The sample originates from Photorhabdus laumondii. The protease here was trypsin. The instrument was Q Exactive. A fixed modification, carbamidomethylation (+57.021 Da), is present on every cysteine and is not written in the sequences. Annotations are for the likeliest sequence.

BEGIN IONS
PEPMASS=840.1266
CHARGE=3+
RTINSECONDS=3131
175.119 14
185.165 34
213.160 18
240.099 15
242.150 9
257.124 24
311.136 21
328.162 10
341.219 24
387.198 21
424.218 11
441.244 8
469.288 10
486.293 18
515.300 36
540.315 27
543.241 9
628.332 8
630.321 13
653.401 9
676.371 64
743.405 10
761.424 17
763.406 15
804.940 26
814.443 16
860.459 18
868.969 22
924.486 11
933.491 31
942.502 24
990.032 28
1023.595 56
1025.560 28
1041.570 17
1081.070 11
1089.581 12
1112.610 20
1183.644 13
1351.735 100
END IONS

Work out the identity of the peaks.
- 175.119: y1
- 185.165: a2
- 213.160: b2
- 242.150: IQ internal
- 257.124: QQ internal
- 328.162: QQA internal
- 341.219: b3
- 387.198: y3
- 441.244: IQQA internal
- 540.315: b5
- 630.321: y5
- 653.401: b6
- 676.371: y13++
- 743.405: y6
- 761.424: y15++
- 804.940: y16++
- 814.443: y7
- 860.459: y17-NH3++
- 868.969: y17++
- 924.486: y8-H2O
- 933.491: y18++
- 942.502: y8
- 990.032: y19++
- 1025.560: y20++
- 1041.570: y9
- 1081.070: y21-NH3++
- 1089.581: y21++
- 1112.610: y10
- 1183.644: y11
- 1351.735: y13

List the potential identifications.
#1 VIQQALEQSGLPAAAVQAIDKPDR, 0.99

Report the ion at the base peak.
The m/z 1351.735 peak is y13, meaning the last 13 residues (PAAAVQAIDKPDR), charge 1+.

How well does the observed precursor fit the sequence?
Theoretical m/z = 840.1256, thus error = +1.1 ppm.

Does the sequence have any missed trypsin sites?
There are none.